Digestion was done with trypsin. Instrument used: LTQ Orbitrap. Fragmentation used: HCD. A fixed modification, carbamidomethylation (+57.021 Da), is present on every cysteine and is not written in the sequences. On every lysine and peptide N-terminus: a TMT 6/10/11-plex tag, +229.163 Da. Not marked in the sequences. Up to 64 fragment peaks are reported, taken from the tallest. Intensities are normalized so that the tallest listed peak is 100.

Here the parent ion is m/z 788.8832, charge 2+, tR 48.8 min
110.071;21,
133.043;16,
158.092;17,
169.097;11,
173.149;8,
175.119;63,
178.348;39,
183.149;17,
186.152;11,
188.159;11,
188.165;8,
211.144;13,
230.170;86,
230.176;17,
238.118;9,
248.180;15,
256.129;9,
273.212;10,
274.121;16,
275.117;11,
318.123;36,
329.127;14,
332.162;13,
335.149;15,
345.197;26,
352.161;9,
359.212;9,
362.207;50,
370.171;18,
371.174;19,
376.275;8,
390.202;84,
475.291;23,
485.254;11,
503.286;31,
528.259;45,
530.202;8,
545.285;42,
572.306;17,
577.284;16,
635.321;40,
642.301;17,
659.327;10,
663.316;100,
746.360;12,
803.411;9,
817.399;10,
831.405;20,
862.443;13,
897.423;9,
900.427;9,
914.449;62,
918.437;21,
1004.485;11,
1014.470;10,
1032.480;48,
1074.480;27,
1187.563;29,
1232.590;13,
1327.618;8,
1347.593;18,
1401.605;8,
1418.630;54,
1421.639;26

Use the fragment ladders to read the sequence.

The precursor at m/z 788.8832, charge 2+, has a neutral mass of 1575.752 Da.

y series, read from the C-terminus, starting from water plus a proton (19.018):
y1 175.119: +156.101 = R
y2 335.149: +160.030 = C(+57.02)
y4 545.285: +210.136 = a mass that would fit L/I + P
y5 659.327: +114.042 = N
y6 746.360: +87.033 = S
y7 817.399: +71.039 = A
y8 914.449: +97.050 = P
y9 1074.480: +160.031 = C(+57.02)
y10 1187.563: +113.083 = L/I
Step from the final y ion to the whole peptide (MH+): 389.20 = C(+57.02) with the terminal +229.16

b ions, from the N-terminus, starting at a proton (1.007):
b1 390.202: +389.195 = C(+57.02) with the terminal +229.16
b2 503.286: +113.084 = L/I
b3 663.316: +160.030 = C(+57.02)
b5 831.405: +168.089 = a mass that would fit A + P
b6 918.437: +87.032 = S
b7 1032.480: +114.043 = N

Sequence with mass gaps: CLCPASN<210.136>CR. L is written for L/I.

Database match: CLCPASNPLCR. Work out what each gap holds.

210.136: PL, 210.137 by calculation
Total: 1575.752 Da calculated, 1575.752 Da from the precursor.

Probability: 99%
Marked peaks: y1 175.119, y2 335.149, y4 545.285, y5 659.327, y6 746.360, y7 817.399, y8 914.449, y9 1074.480, y10 1187.563, b1 390.202, b2 503.286, b3 663.316, b5 831.405, b6 918.437, b7 1032.480, y1-NH3 158.092, y2-NH3 318.123, y4-NH3 528.259, y5-NH3 642.301, y8-NH3 897.423, b6-H2O 900.427, b7-H2O 1014.470, a1 362.207, a2 475.291, a3 635.321, a5 803.411, a7 1004.485, PA internal 169.097, PL-CO internal 183.149, PL internal 211.144, PAS-H2O internal 238.118, PAS internal 256.129, LC internal 274.121, CPA internal 329.127, PASN internal 370.171, LCP internal 371.174, Imm-C(cam) 133.043, tag ion 230.170